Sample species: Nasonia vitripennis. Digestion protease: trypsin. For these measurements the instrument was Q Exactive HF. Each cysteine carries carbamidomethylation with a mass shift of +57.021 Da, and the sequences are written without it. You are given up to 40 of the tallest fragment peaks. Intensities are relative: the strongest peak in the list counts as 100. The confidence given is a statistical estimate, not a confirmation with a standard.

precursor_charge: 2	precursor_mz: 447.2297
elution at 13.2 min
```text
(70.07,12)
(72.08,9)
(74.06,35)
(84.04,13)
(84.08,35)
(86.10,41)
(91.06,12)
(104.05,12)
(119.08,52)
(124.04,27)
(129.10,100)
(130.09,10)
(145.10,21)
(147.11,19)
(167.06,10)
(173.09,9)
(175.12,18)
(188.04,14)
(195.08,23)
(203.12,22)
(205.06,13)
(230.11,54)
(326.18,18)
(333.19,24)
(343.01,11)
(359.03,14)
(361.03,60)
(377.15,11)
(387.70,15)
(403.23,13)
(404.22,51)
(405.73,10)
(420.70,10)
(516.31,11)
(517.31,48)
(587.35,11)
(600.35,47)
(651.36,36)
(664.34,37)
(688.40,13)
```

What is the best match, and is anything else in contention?
#1 TQM[+15.9949]LAASR [confident]

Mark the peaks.
74.06: a1+ | 84.04: imm(Q-NH3) | 86.10: imm(L/I) | 104.05: imm(M) | 175.12: y1+ | 230.11: b2+ | 333.19: y3+ | 377.15: b3+ | 387.70: y7-H2O++ | 404.22: y4+ | 517.31: y5+ | 600.35: y6-CH4SO+ | 664.34: y6+
Probably co-isolated: GM[+15.9949]TALGAQK (2+), giving 147.11: y1+ | 205.06: b2+ | 403.23: y4+ | 516.31: y5+ | 587.35: y6+ | 688.40: y7+